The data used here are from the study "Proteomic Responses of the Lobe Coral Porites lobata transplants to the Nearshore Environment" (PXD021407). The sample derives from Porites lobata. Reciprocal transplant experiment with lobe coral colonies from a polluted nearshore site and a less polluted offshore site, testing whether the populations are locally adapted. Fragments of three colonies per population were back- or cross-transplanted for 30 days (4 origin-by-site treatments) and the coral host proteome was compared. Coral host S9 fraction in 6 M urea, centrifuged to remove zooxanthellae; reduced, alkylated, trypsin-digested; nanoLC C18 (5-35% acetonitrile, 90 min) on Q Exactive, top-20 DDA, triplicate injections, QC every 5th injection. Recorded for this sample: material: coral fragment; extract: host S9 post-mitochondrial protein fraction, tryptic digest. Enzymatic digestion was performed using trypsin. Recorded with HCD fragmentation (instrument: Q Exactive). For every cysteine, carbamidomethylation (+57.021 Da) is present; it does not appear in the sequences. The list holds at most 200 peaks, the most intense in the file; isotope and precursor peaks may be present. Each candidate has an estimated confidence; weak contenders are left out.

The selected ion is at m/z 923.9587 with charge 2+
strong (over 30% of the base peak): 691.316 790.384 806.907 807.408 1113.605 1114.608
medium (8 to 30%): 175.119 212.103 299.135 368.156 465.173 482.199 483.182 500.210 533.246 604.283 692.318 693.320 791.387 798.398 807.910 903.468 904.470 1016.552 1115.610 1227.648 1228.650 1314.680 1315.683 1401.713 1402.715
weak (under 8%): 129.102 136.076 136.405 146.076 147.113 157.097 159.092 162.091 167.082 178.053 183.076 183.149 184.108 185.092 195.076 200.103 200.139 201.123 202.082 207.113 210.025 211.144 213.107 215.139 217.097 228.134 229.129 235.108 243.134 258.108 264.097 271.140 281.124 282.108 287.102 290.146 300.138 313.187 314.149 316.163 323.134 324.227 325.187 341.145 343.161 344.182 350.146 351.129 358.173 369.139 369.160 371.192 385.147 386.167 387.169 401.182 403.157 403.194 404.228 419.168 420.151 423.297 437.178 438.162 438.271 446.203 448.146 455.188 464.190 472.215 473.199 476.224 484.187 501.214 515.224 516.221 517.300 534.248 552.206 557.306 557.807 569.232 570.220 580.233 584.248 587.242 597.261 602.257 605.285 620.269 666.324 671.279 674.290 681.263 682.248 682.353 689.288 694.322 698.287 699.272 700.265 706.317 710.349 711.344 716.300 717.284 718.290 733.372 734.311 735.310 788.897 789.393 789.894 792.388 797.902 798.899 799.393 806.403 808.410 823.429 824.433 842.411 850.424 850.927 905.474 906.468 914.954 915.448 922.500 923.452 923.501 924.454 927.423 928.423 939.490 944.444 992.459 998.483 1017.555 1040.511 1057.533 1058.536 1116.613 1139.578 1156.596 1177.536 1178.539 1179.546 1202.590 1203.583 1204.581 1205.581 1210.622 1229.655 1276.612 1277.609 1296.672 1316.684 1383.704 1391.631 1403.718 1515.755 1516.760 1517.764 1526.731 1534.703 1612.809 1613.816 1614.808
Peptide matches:
#1 FSPNSSNPIIVSAGWDR (99%)
Chemical formula: C82H123N23O26; Theoretical neutral mass: 1845.9010 Da; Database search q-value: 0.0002; Protein match: Small ribosomal subunit protein RACK1 (PLOB_00002795, A0ABN8NAS7); Location: 156-172; Species: Porites lobata; Stretches of unproven order: none
Ions assigned: int. SP-28 at 157.10, immonium W at 159.09, int. SP-18 at 167.08, y1 at 175.12, int. PI-28 at 183.15, int. PN-28 at 184.11, int. SP at 185.09, int. NS at 202.08, a2 at 207.11, int. PI at 211.14, int. PN at 212.10, int. PN isotope at 213.11, b2-18 at 217.10, b2 at 235.11, int. SPN-18 at 281.12, y2 at 290.15, int. SPN at 299.14, int. SPN isotope at 300.14, b3-18 at 314.15, int. PII at 324.23, int. NPI at 325.19, int. SPNS at 386.17, int. SPNS isotope at 387.17, int. NSSN at 403.16, int. PIIV at 423.30, int. NPII at 438.27, b4 at 446.20, y3 at 476.22, int. PNSSN at 500.21, int. PNSSN isotope at 501.21, b5-18 at 515.22, y4 at 533.25, y4 isotope at 534.25, y10^2 at 557.31, y10^2 isotope at 557.81, int. PNSSNP at 597.26, b6-18 at 602.26, y5 at 604.28, y5 isotope at 605.29, b6 at 620.27, y6-17 at 674.29, y6 at 691.32, y6 isotope at 692.32, y6 2nd isotope at 693.32, y6 3rd isotope at 694.32, a7 at 706.32, b7-18 at 716.30, b7-17 at 717.28, b7-17 isotope at 718.29, b7 at 734.31, b7 isotope at 735.31, y7 at 790.38, y7 isotope at 791.39, y7 2nd isotope at 792.39, y15-18^2 at 797.90, y15-17^2 at 798.40, y15-17^2 isotope at 798.90, y15^2 at 806.91, y15^2 isotope at 807.41, y15^2 2nd isotope at 807.91, y15^2 3rd isotope at 808.41, y16^2 at 850.42, y16^2 isotope at 850.93, y8 at 903.47, y8 isotope at 904.47, y8 2nd isotope at 905.47, prec-18^2 at 914.95, prec-18^2 isotope at 915.45, b9-17 at 927.42, b9-17 isotope at 928.42, b9 at 944.44, y9 at 1016.55, y9 isotope at 1017.56, b10-17 at 1040.51, b10 at 1057.53, b10 isotope at 1058.54, y10 at 1113.61, y10 isotope at 1114.61, y10 2nd isotope at 1115.61, y10 3rd isotope at 1116.61, b11-17 at 1139.58, b11 at 1156.60, y11-17 at 1210.62, y11 at 1227.65, y11 isotope at 1228.65, y11 2nd isotope at 1229.66, b13 at 1314.68, b13 isotope at 1315.68, b13 2nd isotope at 1316.68, y13-18 at 1383.70, y13 at 1401.71, y13 isotope at 1402.72, y13 2nd isotope at 1403.72, y14 at 1515.76, y14 isotope at 1516.76, y14 2nd isotope at 1517.76, y15 at 1612.81, y15 isotope at 1613.82, y15 2nd isotope at 1614.81